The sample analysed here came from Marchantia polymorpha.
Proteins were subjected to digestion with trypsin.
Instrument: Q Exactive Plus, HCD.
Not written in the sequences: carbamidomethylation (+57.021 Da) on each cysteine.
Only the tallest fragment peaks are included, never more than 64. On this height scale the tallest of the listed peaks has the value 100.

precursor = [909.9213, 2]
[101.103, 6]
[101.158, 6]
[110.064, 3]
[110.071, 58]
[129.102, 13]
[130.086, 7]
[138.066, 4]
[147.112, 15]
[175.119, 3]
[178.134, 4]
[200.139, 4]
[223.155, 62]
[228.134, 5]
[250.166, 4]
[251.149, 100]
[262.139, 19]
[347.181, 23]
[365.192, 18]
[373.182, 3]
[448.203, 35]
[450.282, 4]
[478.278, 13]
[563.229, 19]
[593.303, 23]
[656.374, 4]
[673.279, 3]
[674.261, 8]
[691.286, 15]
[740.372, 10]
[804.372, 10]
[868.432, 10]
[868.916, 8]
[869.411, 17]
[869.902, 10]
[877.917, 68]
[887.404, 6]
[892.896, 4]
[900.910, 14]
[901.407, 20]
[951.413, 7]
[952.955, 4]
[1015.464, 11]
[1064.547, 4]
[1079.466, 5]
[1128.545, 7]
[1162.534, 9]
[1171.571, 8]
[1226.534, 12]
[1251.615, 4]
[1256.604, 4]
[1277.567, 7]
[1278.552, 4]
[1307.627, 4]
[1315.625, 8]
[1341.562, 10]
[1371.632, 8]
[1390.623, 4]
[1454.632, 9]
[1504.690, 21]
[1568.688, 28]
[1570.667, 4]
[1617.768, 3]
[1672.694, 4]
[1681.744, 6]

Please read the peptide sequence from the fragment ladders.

The precursor ion (m/z 909.9213, charge 2+) has a neutral mass of 1817.828 Da.

In the y series, reading runs from the C-terminus and begins at water plus a proton (19.018):
y1 147.112: +128.094 = K
y2 262.139: +115.027 = D
y ion 448.203: +186.064 = a gap (could be W, or A + D, or E + G, in either order)
y ion 563.229: +115.026 = D
y ion 691.286: +128.057 = Q
y ion 804.372: +113.086 = L/I
y ion 951.413: +147.041 = M(+15.99)
y ion 1079.466: +128.053 = Q
y ion 1226.534: +147.068 = F
y ion 1341.562: +115.028 = D
y ion 1454.632: +113.070 = L/I
y ion 1568.688: +114.056 = N
Last y ion to MH+: 250.15 = a gap (could be H + L/I, in either order)

Starting from a proton (1.007), the b series reads from the N-terminus:
b2 251.149: +250.142 = a gap (could be H + L/I, in either order)
b3 365.192: +114.043 = N
b4 478.278: +113.086 = L/I
b5 593.303: +115.025 = D
b6 740.372: +147.069 = F
b7 868.432: +128.060 = Q
b8 1015.464: +147.032 = M(+15.99)
b9 1128.545: +113.081 = L/I
b10 1256.604: +128.059 = Q
b11 1371.632: +115.028 = D

So far the sequence reads <250.142>NLDFQM[+15.9949]LQD<186.064>DK, with masses in place of the unread parts. I and L are not distinguished.

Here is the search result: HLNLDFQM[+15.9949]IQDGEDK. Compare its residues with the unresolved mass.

250.142 = HL (calculated 250.143)
186.064 = GE (calculated 186.064)
The peptide's calculated mass is 1817.825 Da.

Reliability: 99%
Peak assignments: y1 at 147.11, y2 at 262.14, y4 at 448.20, y5 at 563.23, y6 at 691.29, y7 at 804.37, y8 at 951.41, y9 at 1079.47, y10 at 1226.53, y11 at 1341.56, y12 at 1454.63, y13 at 1568.69, b2 at 251.15, b3 at 365.19, b4 at 478.28, b5 at 593.30, b6 at 740.37, b7 at 868.43, b8 at 1015.46, b9 at 1128.55, b10 at 1256.60, b11 at 1371.63, y1-H2O at 129.10, y1-NH3 at 130.09, y6-H2O at 673.28, y6-NH3 at 674.26, y8-CH4SO at 887.40, y10-CH4SO at 1162.53, y11-CH4SO at 1277.57, y13-CH4SO at 1504.69, y14-CH4SO at 1617.77, b3-H2O at 347.18, b9-CH4SO at 1064.55, b11-CH4SO at 1307.63, a2 at 223.16, a4 at 450.28, prec-CH4SO 2+ at 877.92, prec-H2O 2+ at 900.91, prec-NH3 2+ at 901.41, int LN-CO at 200.14, int LN at 228.13, imm H at 110.07